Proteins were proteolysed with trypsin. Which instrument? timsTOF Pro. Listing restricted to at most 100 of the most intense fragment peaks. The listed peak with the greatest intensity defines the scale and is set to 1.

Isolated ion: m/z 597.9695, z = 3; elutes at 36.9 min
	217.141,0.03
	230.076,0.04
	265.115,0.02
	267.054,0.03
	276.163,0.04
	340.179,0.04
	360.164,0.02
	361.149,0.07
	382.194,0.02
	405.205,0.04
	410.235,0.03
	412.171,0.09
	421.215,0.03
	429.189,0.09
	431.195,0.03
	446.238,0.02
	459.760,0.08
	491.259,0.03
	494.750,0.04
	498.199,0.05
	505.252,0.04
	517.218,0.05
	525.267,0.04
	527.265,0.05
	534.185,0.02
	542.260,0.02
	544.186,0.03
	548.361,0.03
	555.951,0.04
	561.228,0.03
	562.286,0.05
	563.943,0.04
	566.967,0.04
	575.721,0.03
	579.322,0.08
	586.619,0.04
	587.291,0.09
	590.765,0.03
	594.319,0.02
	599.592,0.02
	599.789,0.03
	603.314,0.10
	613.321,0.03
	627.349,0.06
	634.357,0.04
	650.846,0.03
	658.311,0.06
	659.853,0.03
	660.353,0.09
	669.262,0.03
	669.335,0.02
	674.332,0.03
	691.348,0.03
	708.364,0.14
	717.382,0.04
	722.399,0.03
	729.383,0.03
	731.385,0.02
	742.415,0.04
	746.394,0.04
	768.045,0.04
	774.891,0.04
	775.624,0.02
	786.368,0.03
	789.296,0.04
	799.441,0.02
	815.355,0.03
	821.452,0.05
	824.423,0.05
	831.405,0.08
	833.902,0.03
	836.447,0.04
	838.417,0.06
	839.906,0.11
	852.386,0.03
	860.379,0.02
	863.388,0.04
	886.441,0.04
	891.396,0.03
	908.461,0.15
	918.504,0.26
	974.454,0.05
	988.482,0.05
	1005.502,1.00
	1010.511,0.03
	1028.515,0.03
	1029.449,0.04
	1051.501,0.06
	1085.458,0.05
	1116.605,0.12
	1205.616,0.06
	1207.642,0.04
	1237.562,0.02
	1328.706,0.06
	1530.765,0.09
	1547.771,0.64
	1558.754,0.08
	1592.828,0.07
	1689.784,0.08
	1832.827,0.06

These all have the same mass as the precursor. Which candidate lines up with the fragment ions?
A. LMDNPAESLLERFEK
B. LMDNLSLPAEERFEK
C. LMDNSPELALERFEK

Choice B, LMDNLSLPAEERFEK. Matching the b and y ions to the spectrum gives 7 for A, 11 for B and 8 for C.

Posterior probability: 99%
Ion assignments: a2 = 217.141; internal DN = 230.076; b3 = 360.164; y8-17(2+) = 494.750; y4 = 579.322; b5 = 587.291; y10(2+) = 603.314; y11-18(2+) = 650.846; y11(2+) = 659.853; y5-17 = 691.348; y5 = 708.364; y14-17(2+) = 831.405; y14(2+) = 839.906; y7 = 908.461; y8-17 = 988.482; y8 = 1005.502; y10 = 1205.616; y13-17 = 1530.765; y13 = 1547.771